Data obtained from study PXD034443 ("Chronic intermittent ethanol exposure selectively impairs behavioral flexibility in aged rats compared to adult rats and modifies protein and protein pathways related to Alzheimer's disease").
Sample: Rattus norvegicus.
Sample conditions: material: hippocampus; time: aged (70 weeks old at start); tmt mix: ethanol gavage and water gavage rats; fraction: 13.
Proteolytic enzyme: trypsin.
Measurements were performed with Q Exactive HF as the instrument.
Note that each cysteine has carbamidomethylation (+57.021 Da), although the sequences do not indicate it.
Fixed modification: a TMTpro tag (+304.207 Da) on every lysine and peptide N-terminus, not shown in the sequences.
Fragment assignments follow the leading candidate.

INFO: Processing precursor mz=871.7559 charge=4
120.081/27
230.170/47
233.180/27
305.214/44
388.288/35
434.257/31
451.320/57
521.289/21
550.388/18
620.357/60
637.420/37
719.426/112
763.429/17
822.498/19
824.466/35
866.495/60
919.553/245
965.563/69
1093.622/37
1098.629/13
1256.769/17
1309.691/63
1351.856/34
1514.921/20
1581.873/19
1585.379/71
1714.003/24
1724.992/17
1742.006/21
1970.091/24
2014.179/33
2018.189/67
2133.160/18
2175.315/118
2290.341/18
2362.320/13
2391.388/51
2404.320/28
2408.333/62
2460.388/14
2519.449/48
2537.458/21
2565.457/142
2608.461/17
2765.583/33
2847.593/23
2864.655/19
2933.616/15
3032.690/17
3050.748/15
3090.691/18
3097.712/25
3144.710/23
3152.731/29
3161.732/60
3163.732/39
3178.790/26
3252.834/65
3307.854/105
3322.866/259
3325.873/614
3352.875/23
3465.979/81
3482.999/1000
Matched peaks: 451.32 = y1 +K | 550.39 = y2 +V | 637.42 = y3 +S | 822.50 = y5 +GQ | 919.55 = y6 +P | 1351.86 = y7 +K | 1514.92 = y8 +Y | 2175.32 = y11 +KPM | 2290.34 = y12 +D | 2391.39 = y13 +T | 2519.45 = y14 +Q | 2765.58 = y16 +FV | 2864.66 = y17 +V | 3050.75 = y19 +SV | 434.26 = b1 +E | 521.29 = b2 +S | 620.36 = b3 +V | 719.43 = b4 +V | 866.50 = b5 +F | 965.56 = b6 +V | 1093.62 = b7 +Q | 1309.69 = b9 +TD | 1742.01 = b10 +K | 1970.09 = b12 +PM | 2133.16 = b13 +Y | 2565.46 = b14 +K | 2847.59 = b17 +PGQ | 1714.00 = a10 | 2537.46 = a14 | 824.47 = int(KPMY) | 120.08 = immonium F | 305.21 = cleaved tag
Interpretation: ESVVFVQTDKPMYKPGQSVK
Est. probability: 0.99
Elemental formula: C134[13C]28H263N29[15N]8O43S
Intensity explained: 35%
Bond coverage: 17 of 19
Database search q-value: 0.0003
Observed mass: 3482.994 Da